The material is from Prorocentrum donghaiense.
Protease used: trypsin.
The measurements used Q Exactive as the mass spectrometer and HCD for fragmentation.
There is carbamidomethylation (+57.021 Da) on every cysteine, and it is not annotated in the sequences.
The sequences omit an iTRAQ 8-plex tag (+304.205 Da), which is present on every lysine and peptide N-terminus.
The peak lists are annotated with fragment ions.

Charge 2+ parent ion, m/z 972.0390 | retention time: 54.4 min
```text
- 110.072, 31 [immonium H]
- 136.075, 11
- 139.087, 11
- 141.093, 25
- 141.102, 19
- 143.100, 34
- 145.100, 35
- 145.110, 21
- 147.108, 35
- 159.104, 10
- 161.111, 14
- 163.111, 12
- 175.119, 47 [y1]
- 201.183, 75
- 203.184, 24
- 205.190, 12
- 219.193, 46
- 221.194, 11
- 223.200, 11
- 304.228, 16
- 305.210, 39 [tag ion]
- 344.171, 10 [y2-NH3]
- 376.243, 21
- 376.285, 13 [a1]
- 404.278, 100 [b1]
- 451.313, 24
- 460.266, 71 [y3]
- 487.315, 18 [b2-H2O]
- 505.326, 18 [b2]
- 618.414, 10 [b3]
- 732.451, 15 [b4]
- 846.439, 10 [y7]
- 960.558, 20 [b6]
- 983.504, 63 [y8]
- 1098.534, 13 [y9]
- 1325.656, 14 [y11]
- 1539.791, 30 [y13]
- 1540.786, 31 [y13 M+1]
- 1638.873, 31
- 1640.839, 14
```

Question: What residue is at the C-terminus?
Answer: Arginine, written R.

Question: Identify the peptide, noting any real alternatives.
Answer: VTLNLDHTVADVWR
Probability correct: 0.99

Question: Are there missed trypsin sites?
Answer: Zero missed sites.

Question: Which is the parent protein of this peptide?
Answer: UBX domain-containing protein (PCOR1329_LOCUS31704, A0ABN9SQS8, Prorocentrum cordatum), residues 163 to 176.